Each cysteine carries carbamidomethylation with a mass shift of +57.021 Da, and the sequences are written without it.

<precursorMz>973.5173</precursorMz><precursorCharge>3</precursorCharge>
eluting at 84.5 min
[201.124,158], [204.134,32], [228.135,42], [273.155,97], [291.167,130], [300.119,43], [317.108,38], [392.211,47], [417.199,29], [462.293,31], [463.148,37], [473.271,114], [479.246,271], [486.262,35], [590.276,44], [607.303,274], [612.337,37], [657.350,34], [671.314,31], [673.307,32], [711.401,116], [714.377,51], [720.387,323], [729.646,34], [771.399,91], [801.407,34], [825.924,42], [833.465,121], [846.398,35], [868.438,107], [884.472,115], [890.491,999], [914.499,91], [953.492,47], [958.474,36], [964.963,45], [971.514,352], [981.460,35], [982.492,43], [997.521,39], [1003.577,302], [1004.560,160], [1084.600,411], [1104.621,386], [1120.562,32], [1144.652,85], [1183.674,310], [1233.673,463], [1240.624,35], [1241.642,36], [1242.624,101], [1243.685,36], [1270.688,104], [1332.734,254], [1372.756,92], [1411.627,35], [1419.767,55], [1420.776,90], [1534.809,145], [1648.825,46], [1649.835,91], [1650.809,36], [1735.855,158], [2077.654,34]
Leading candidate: SLSGKPSGSLGIVSNN[+0.9840]SVETIGLLQSTSGK
Probability: 50%
Could also be: SLSGKPSGSLGIVSN[+0.9840]NSVETIGLLQSTSGK, probability 50%
From protein: Zinc finger protein 281 (ZNF281, Q9Y2X9)
Residues: 494-523
Protein's organism: Homo sapiens
Peak labels (first sequence):
- 201.124: b2
- 204.134: y2
- 228.135: b5-H2O++
- 273.155: y3-H2O
- 291.167: y3
- 317.108: SNN[+0.9840] internal
- 392.211: y4
- 417.199: SVET internal
- 473.271: b5
- 479.246: y5
- 486.262: b11++
- 590.276: y6-NH3
- 607.303: y6
- 657.350: b7
- 714.377: b8
- 720.387: y7
- 801.407: b9
- 833.465: y8
- 868.438: y17++
- 890.491: y9
- 914.499: b10
- 953.492: b11-H2O
- 958.474: b20++
- 971.514: b11
- 1003.577: y10
- 1084.600: b12
- 1104.621: y11
- 1183.674: b13
- 1233.673: y12
- 1270.688: b14
- 1332.734: y13
- 1419.767: y14
- 1420.776: y14 13C
- 1534.809: y15
- 1648.825: y16
- 1735.855: y17

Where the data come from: The sample was prepared from Homo sapiens. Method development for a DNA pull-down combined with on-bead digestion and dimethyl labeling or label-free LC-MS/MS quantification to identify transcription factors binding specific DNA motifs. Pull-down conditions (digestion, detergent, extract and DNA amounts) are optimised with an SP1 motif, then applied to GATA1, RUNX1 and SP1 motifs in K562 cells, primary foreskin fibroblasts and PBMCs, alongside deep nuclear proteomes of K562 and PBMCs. Conditions of this sample: method: label-free. Proteolytic enzyme: trypsin. Fragmentation = HCD.